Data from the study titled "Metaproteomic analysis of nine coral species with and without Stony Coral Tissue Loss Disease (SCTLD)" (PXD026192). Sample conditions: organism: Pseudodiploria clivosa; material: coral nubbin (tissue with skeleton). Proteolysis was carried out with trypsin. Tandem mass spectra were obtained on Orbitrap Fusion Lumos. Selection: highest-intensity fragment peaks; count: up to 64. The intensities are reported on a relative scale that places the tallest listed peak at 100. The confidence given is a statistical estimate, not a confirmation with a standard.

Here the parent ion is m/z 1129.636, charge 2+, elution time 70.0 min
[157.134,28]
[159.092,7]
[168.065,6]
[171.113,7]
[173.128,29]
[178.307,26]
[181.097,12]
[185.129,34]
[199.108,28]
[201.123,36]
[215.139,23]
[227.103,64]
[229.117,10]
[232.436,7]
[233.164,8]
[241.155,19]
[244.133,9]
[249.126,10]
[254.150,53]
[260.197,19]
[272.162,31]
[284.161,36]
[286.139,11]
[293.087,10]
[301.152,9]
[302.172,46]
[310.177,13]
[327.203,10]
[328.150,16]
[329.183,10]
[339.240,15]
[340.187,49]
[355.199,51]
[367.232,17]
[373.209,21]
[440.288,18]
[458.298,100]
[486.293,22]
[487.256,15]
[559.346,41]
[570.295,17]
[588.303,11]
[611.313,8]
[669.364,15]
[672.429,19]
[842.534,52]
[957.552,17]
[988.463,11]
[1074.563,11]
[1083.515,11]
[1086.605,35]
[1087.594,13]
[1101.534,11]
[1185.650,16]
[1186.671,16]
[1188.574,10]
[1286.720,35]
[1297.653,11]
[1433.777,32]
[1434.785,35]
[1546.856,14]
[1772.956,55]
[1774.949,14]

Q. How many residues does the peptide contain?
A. Number of residues: 21.

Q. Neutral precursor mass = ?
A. 2257.257 Da, which is the difference m/z − 1.00728 multiplied by 2.

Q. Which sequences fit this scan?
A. AISLTPEIFTVEN[+0.9840]GLLTPTLK, 98%

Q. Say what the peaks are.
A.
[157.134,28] a2
[159.092,7] unassigned
[168.065,6] unassigned
[171.113,7] int GL
[173.128,29] int IS-28
[178.307,26] unassigned
[181.097,12] int TP-18
[185.129,34] b2
[199.108,28] int TP
[201.123,36] int IS
[215.139,23] int LT
[227.103,64] int PE
[229.117,10] int VE
[232.436,7] unassigned
[233.164,8] unassigned
[241.155,19] unassigned
[244.133,9] unassigned
[249.126,10] unassigned
[254.150,53] b3-18
[260.197,19] y2
[272.162,31] b3
[284.161,36] int SLT-18
[286.139,11] int N[+0.9840]GL
[293.087,10] unassigned
[301.152,9] unassigned
[302.172,46] int SLT
[310.177,13] unassigned
[327.203,10] unassigned
[328.150,16] int TPE
[329.183,10] unassigned
[339.240,15] unassigned
[340.187,49] int PEI
[355.199,51] unassigned
[367.232,17] b4-18
[373.209,21] unassigned
[440.288,18] y4-18
[458.298,100] y4
[486.293,22] b5
[487.256,15] int PEIF
[559.346,41] y5
[570.295,17] unassigned
[588.303,11] int PEIFT
[611.313,8] unassigned
[669.364,15] unassigned
[672.429,19] y6
[842.534,52] y8
[957.552,17] unassigned
[988.463,11] unassigned
[1074.563,11] unassigned
[1083.515,11] unassigned
[1086.605,35] y10
[1087.594,13] unassigned
[1101.534,11] unassigned
[1185.650,16] unassigned
[1186.671,16] unassigned
[1188.574,10] unassigned
[1286.720,35] y12
[1297.653,11] unassigned
[1433.777,32] y13
[1434.785,35] y13 M+1
[1546.856,14] unassigned
[1772.956,55] y16
[1774.949,14] unassigned

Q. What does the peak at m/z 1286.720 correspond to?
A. m/z 1286.720: y12, the last 12 residues (TVENGLLTPTLK), charge 1+.

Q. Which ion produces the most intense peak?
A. mz=458.298; ion=y4; description=the last 4 residues (PTLK), charge 1+